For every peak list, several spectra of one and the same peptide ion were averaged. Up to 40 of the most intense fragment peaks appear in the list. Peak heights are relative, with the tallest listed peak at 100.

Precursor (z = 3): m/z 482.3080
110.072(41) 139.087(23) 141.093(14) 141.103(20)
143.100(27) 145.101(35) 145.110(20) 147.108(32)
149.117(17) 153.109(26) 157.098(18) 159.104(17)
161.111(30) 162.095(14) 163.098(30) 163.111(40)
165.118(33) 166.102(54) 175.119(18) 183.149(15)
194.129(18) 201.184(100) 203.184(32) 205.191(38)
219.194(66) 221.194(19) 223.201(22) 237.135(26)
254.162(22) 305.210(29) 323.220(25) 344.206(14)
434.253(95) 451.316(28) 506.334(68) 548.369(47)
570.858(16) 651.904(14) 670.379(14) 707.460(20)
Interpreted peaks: {"451.316": "y1", "548.369": "y2", "506.334": "y6^2", "434.253": "b1", "344.206": "b3^2", "670.379": "b3-NH3", "305.210": "cleaved tag"}
Peptide call: [iTRAQ8plex]-EPRPLPK[iTRAQ8plex]
Chance of being right: 99%
Lower-ranked matches: nothing close
Modified residues: an iTRAQ 8-plex tag on the N-terminus and an iTRAQ 8-plex tag on K7
Elemental formula: C52[13C]14H113N17[15N]2O16
Monoisotopic mass: 1443.9023 Da
Intensity explained: 24%
Organism: Escherichia coli

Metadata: Taxon: Escherichia coli. Method used for fragmentation: HCD.